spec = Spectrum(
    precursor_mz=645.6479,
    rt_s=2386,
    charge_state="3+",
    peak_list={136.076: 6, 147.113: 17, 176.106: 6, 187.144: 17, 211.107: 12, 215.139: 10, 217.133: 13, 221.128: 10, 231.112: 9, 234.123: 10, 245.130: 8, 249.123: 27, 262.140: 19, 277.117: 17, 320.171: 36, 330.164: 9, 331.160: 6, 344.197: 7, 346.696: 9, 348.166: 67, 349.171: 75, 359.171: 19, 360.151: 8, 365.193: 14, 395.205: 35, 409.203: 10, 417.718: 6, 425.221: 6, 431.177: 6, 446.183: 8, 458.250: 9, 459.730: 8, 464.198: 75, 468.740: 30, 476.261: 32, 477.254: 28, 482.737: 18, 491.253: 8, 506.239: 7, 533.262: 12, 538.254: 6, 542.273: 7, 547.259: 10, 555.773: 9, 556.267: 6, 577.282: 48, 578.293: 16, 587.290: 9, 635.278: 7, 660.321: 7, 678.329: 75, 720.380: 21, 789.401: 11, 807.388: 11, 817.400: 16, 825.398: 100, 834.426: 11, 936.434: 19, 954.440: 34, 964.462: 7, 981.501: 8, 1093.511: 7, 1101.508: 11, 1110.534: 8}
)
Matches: {"LN(-nh3)HKPFNFEFTIDSDK": "toss-up"}
Measured neutral mass: 1933.922 Da
Interpreted peaks:
ion	m/z
y1	147.113
internal TI-CO	187.144
b2	211.107
internal TI	215.139
internal PF-CO	217.133
internal FT-CO	221.128
internal FT-H2O	231.112
internal PF	245.130
internal FT	249.123
y2	262.140
internal FE	277.117
a3	320.171
internal TID	330.164
y3-H2O	331.160
b3	348.166
y3	349.171
internal PFN	359.171
b7-NH3²⁺	409.203
b7²⁺	417.718
internal IDSD	431.177
y4-H2O	446.183
b4-H2O	458.250
y4	464.198
b4	476.261
b8-NH3²⁺	482.737
b8²⁺	491.253
internal PFNF	506.239
b9-NH3²⁺	547.259
b9²⁺	555.773
y5	577.282
internal PFNFE	635.278
y6-H2O	660.321
y6	678.329
b6	720.380
y7-H2O	807.388
b7-NH3	817.400
y7	825.398
b7	834.426
y8-H2O	936.434
y8	954.440
b8-NH3	964.462
b8	981.501
b9-NH3	1093.511
y9	1101.508
b9	1110.534

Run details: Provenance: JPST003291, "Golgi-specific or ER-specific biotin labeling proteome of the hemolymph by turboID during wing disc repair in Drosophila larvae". Sample species: Drosophila melanogaster. Experimental condition: material: larval hemolymph; genotype: fat body Mgat2-V5-TurboID (Golgi-targeted); treatment: wing disc ablation. Protein digestion was performed with trypsin. Acquired on Q Exactive with HCD.